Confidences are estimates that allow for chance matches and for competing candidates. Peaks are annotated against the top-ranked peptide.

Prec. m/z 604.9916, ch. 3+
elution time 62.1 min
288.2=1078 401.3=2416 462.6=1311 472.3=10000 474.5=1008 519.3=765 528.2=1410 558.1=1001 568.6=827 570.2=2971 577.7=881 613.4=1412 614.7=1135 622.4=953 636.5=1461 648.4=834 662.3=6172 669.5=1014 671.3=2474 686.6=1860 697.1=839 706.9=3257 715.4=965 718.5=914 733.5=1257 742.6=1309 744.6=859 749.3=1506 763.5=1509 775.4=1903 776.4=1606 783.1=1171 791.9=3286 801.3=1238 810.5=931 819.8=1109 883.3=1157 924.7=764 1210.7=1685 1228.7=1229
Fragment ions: no ion series assigned
Leading candidate: unassigned
Measured neutral mass: 1811.953 Da

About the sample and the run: Protein digestion was performed with trypsin. The fragment scans are low resolution (about ±0.5 m/z).